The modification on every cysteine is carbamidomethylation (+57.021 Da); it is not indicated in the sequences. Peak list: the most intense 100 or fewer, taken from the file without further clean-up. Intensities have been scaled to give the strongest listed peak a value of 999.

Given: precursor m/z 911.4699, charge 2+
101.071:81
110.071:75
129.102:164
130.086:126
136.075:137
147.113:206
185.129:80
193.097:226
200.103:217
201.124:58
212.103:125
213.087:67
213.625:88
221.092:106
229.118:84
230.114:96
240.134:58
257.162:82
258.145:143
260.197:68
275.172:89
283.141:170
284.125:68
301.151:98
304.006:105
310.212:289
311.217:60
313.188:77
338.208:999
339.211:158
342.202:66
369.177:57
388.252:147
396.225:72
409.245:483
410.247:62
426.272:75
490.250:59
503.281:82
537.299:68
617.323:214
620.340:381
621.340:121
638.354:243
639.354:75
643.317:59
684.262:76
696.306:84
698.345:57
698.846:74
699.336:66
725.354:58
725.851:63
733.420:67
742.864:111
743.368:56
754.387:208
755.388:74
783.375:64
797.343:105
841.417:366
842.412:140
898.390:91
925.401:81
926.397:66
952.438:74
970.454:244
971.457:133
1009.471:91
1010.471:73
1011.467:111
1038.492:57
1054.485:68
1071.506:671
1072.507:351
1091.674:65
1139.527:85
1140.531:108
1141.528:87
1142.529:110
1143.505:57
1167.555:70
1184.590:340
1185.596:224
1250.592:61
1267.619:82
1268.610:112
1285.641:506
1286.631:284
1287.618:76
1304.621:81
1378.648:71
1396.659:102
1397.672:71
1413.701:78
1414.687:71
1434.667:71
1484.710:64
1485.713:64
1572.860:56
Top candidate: [Gln->pyro-Glu]-QLIAQTLTESHNDLQK, 99%
Monoisotopic mass: 1820.9268 Da | Mass error: -0.9 ppm | Share of listed intensity explained: 73% | Bonds covered: 13 of 15 | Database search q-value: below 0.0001
Ion assignments: 101.07: imm Q, 110.07: imm H, 129.10: y1-18, 130.09: y1-17, 147.11: y1, 185.13: IA internal, 200.10: AQ internal, 201.12: DL-28 internal, 212.10: QT-18 internal, 229.12: DL internal, 230.11: QT internal, 257.16: y2-18, 258.15: y2-17, 275.17: y2, 283.14: AQT-18 internal, 301.15: AQT internal, 310.21: a3, 311.22: a3 13C, 313.19: IAQ internal, 338.21: b3, 339.21: b3 13C, 388.25: y3, 409.25: b4, 410.25: b4 13C, 426.27: LIAQ internal, 503.28: y4, 537.30: b5, 617.32: y5, 620.34: b6-18, 621.34: b6-18 13C, 638.35: b6, 639.35: b6 13C, 643.32: y11^2, 698.35: y12-18^2, 698.85: y12-17^2, 733.42: b7-18, 742.86: y13^2, 743.37: y13^2 13C, 754.39: y6, 755.39: y6 13C, 841.42: y7, 952.44: y8-18, 970.45: y8, 971.46: y8 13C, 1054.49: y9-17, 1071.51: y9, 1072.51: y9 13C, 1167.56: y10-17, 1184.59: y10, 1185.60: y10 13C, 1267.62: y11-18, 1268.61: y11-17, 1285.64: y11, 1396.66: y12-17, 1397.67: y12-17 13C, 1413.70: y12, 1434.67: b13, 1484.71: y13, 1485.71: y13 13C

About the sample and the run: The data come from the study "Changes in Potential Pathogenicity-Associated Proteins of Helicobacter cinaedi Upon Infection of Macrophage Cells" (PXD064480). Sample species: Helicobacter cinaedi CCUG 18818 = ATCC BAA-847. Experimental condition: strain: ATCC BAA-847. Protein cleavage by trypsin. MS used: Q Exactive HF.